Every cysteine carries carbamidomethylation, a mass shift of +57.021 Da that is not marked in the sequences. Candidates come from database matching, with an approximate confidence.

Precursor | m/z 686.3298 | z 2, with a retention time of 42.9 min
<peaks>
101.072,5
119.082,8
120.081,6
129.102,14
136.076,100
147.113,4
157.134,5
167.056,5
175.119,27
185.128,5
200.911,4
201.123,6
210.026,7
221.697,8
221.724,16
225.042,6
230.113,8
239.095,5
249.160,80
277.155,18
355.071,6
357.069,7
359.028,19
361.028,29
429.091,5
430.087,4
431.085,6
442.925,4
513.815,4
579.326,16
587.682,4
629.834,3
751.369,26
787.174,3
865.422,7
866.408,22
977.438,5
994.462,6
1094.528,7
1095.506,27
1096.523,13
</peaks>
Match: YITQN[+0.9840]GDYQLR
Est. probability: 98%
Other candidates: -
Modifications: deamidation on N5; Precursor mass error: -1.2 ppm; Share of listed intensity explained: 61%; Bond coverage: 6 of 10; Protein's organism: Homo sapiens
Fragment matches:
101.072 imm Q
136.076 imm Y
175.119 y(1)
230.113 int. TQ
249.160 a(2)
277.155 b(2)
579.326 y(4)
751.369 y(6)
866.408 y(7)
977.438 y(8)-NH3
994.462 y(8)
1095.506 y(9)

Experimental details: Sample: Homo sapiens. Sample details: material: colon tissue; method: LC-MS/MS, Q Exactive HF. Peptides were generated by digestion with trypsin. Spectra were acquired by HCD fragmentation.